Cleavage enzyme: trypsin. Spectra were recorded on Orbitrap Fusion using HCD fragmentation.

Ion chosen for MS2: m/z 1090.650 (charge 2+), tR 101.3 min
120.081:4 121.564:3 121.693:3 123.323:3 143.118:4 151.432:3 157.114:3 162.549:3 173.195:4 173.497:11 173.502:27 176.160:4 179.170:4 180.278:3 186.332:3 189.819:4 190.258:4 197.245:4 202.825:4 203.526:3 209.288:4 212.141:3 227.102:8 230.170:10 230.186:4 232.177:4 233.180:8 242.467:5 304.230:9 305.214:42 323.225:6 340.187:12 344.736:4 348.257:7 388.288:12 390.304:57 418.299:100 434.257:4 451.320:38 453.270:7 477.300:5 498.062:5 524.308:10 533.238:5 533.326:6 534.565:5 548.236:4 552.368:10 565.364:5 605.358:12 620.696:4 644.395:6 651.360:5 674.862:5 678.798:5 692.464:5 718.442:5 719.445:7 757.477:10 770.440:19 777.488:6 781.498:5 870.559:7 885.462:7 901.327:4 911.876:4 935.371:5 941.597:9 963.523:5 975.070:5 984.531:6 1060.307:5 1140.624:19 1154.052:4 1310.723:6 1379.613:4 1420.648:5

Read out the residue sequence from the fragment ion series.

The precursor appears at m/z 1090.650 with charge 2+; its neutral mass is 2179.285 Da.

Series: y; read from: C-terminus; start: water plus a proton (19.018):
y1 451.320: +432.302 = K(+304.21)
y2 552.368: +101.048 = T
y4 770.440: +218.072 = a gap consistent with A + M(+15.99), or M + S
y5 885.462: +115.022 = D
y6 984.531: +99.069 = V
y? 1140.624: +156.093 = a gap consistent with R, or G + V
y? 1310.723: +170.099 = a gap consistent with A + V, or G + L/I
Whole peptide (MH+) minus the last y ion: 869.57 = a gap of unknown composition

b-ion ladder, read starting at the N-terminus, from a single proton (1.007):
b1 418.299: +417.292 = L/I with the terminal +304.21
b3 644.395: +226.096 = a gap consistent with E + P
b4 757.477: +113.082 = L/I
b5 870.559: +113.082 = L/I
b6 941.597: +71.038 = A

Across the two ladders, b 941.597 to the complement of y 1140.624: 99.08 = V

Partial sequence: (tmtpro)-L{226.096}LLAV{156.093}VD{218.072}TK(tmtpro). Mass does not tell L from I, so L stands for either.

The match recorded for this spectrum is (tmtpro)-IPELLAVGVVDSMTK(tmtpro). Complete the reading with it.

- PE: calculated 226.095, observed 226.096
- GV: calculated 156.090, observed 156.093
- SM: calculated 218.073, observed 218.072
Calculated mass 2179.278 Da; observed 2179.285 Da.

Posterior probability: 0.99
Peak annotations:
227.102: int(PE)
305.214: whole tag
340.187: int(PEL)
390.304: a1
418.299: b1
451.320: y1
453.270: int(PELL)
524.308: int(PELLA)
552.368: y2
644.395: b3
757.477: b4
770.440: y4
870.559: b5
885.462: y5
941.597: b6
984.531: y6
1140.624: y8
1310.723: y10